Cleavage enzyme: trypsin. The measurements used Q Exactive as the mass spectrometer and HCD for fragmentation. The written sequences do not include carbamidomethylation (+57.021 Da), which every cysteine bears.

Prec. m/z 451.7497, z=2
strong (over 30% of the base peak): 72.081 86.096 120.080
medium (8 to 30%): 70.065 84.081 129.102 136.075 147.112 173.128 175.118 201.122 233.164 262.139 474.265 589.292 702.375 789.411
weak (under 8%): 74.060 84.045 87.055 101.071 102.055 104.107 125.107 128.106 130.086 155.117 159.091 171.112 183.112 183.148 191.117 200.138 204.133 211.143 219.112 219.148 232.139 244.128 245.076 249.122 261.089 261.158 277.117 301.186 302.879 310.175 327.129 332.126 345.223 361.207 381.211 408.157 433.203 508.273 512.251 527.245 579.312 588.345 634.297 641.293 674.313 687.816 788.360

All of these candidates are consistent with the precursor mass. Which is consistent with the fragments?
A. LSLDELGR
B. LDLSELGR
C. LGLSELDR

Chosen: A (LSLDELGR). b and y ions that find a matching peak: 8 for A, 5 for B and 3 for C.

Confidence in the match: confident, 99%
Fragment ions:
E-H2O immonium	84.045
L/I immonium	86.096
E immonium	102.055
a2	173.128
y1	175.118
b2-H2O	183.112
b2	201.122
y2	232.139
y3	345.223
y4	474.265
y5	589.292
y6	702.375
y7	789.411
Probably co-isolated: LFEMAYK [z=2] - y1 147.112, b2 261.158, y2 310.175, y3 381.211, y4 512.251, y5 641.293, y6 788.360